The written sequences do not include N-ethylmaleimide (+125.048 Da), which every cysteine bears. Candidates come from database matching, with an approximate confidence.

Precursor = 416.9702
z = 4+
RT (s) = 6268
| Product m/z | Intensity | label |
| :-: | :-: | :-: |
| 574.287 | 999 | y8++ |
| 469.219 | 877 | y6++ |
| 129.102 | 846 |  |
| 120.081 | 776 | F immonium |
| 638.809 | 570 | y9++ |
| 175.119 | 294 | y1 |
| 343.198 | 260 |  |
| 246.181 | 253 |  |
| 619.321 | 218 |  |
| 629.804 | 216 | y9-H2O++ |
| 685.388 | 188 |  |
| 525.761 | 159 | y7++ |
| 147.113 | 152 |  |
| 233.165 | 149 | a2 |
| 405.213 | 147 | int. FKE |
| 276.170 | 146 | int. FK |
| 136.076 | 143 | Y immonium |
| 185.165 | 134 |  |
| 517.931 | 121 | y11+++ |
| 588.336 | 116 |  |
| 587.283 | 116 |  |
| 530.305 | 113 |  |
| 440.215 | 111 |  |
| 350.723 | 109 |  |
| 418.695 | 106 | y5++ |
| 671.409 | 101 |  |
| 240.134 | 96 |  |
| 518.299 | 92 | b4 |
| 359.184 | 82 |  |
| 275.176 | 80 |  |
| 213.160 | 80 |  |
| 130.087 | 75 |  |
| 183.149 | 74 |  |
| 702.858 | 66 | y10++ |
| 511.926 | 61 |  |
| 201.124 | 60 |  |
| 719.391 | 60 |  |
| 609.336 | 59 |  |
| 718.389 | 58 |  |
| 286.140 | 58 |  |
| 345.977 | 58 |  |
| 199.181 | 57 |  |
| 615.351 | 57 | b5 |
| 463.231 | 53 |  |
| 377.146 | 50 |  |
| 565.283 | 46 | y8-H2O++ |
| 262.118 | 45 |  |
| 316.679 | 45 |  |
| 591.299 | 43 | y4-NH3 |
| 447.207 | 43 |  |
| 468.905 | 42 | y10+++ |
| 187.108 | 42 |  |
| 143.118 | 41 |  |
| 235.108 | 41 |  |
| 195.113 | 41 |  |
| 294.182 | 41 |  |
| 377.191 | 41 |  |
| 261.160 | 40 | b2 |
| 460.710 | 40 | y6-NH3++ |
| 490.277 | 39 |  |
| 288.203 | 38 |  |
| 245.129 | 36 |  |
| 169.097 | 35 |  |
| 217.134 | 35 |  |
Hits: {"LFKEPITCNYRR": 0.99}
Modified residues: only the fixed ones; Elemental formula: C75H117N21O20S; Theoretical neutral mass: 1663.8504 Da; Error: +0.7 ppm; Bonds covered: 8 of 11; Observed mass: 1663.852 Da

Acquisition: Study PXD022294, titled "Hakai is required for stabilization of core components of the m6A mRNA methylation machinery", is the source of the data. Sample source (organism): Drosophila melanogaster. The study asks how the E3 ubiquitin ligase Hakai contributes to the m6A mRNA methyltransferase complex in Drosophila S2R+ cells. Proteome analyses compared Hakai-depleted cells with lacZ dsRNA control cells using SILAC forward and reverse label swaps, and label-free proteomes were acquired for control knockdowns. The sample: strain: S2R+; material: cells; genotype: control knockdown (lacZ dsRNA). Protease used: trypsin. Spectra from Q Exactive Plus, fragmentation method HCD.